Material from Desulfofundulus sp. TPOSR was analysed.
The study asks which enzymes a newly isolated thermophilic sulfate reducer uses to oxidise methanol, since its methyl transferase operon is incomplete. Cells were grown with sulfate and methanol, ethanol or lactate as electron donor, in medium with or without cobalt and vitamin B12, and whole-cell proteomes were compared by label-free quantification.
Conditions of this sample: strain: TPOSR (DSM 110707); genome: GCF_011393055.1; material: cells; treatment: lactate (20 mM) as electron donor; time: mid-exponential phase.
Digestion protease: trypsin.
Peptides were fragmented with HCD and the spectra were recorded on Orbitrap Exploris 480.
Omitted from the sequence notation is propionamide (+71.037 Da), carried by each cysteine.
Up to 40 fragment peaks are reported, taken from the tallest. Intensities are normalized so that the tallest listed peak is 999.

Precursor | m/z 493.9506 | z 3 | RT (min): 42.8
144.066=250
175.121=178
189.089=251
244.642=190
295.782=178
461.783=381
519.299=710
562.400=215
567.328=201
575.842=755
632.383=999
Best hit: DTLLDILDRLHR - 0.90
Chemical formula: C64H110N20O20; Calculated monoisotopic mass: 1478.8205 Da; Share of listed intensity explained: 81%; Cleavages seen: 5 of 11; Protein match: ABC transporter ATP-binding protein (SAMN02745219_03426, A0A1M6MGD6); Location: 175-186; Order not fixed by the main ion series: D1-T2, I6-H11
Matched peaks:
144.066=250 ?
175.121=178 y1
189.089=251 a2
244.642=190 ?
295.782=178 ?
461.783=381 y7(2+)
519.299=710 y8(2+)
562.400=215 ?
567.328=201 y9-NH3(2+)
575.842=755 y9(2+)
632.383=999 y10(2+)